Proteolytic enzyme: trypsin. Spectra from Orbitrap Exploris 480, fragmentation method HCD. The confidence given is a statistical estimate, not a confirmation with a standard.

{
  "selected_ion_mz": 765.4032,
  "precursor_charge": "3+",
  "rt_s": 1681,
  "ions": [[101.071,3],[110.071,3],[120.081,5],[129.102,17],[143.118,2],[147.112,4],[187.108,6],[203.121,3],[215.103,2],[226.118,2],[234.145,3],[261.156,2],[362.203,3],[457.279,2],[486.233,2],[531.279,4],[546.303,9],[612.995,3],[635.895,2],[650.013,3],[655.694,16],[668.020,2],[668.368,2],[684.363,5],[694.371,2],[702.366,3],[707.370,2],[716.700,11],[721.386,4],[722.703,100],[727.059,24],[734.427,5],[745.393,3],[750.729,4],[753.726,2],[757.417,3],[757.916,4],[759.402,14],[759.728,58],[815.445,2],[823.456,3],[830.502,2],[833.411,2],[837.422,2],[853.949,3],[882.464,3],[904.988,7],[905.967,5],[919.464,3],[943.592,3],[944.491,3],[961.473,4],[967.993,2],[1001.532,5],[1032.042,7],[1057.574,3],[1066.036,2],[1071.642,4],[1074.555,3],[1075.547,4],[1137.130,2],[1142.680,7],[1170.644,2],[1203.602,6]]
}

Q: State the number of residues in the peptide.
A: Residues: 19.

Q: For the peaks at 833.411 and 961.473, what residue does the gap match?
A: Gap: 128.062 | Match: glutamine (Q) | Residue mass: 128.059

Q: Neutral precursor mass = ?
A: The neutral mass is 2293.188 Da, from (m/z − 1.00728) × 3.

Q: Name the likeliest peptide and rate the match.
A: DVDRYLAQIEFTRRPSAEK (0.99)

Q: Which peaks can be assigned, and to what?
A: immonium Q (101.071), immonium F (120.081), y1-H2O (129.102), y1 (147.112), a2 (187.108), b2 (215.103), b4 (486.233), y5 (531.279), y9++ (546.303), y16+++ (655.694), y18+++ (727.059), y13-H2O++ (757.916), parent-H2O+++ (759.402), parent-NH3+++ (759.728), y14++ (823.456), b7 (833.411), b14++ (882.464), y15++ (904.988), b8 (961.473), y17-NH3++ (1032.042), b18-NH3++ (1066.036), b9 (1074.555), b10 (1203.602)